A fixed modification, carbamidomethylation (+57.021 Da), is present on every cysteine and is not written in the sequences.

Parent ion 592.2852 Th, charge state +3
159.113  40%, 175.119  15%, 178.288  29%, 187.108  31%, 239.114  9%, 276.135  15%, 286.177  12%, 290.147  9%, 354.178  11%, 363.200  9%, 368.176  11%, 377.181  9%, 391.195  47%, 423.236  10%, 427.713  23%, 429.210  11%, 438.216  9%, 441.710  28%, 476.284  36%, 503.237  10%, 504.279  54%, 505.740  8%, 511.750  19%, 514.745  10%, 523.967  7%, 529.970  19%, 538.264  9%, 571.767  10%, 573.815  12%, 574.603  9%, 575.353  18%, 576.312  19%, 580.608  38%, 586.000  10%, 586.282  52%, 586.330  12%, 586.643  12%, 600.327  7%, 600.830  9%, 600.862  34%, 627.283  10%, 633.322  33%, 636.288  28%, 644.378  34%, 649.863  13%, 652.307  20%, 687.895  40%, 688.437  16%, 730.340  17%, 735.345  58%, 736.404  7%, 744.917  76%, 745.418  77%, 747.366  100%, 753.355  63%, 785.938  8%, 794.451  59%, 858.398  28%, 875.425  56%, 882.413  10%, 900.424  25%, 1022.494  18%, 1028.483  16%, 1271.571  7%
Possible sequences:
  HTAIDGGTFQNEITDR: 0.99
Modifications: none; Calculated monoisotopic mass: 1773.8282 Da; Error: +3.1 ppm; Taxon: Escherichia coli; Residues the ladder does not order: H1-T2, A3-I4
Annotation: {"y1": 175.12, "b2": 239.11, "int. FQ": 276.14, "int. TAI": 286.18, "y2": 290.15, "b8-H2O++": 368.18, "b8++": 377.18, "y3": 391.20, "b4": 423.24, "y7-H2O++": 429.21, "y7++": 438.22, "b9-H2O++": 441.71, "y8-NH3++": 503.24, "y4": 504.28, "b10-H2O++": 505.74, "y8++": 511.75, "b10++": 514.75, "b5": 538.26, "b11++": 571.77, "precursor-H2O+++": 586.28, "b12-H2O++": 627.28, "y5": 633.32, "b12++": 636.29, "b7": 652.31, "y6-NH3": 730.34, "b8-H2O": 735.35, "y6": 747.37, "b8": 753.36, "y7-NH3": 858.40, "y7": 875.43, "b9-H2O": 882.41, "b9": 900.42, "y8": 1022.49, "b10": 1028.48, "b12": 1271.57}

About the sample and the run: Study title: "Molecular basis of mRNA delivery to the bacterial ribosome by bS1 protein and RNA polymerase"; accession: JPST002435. Sample from Escherichia coli. Conditions of this sample: fraction: peptide SEC fraction 10. Proteolysis: trypsin. The fragmentation method was HCD, and the measurements were made on Orbitrap Fusion Lumos.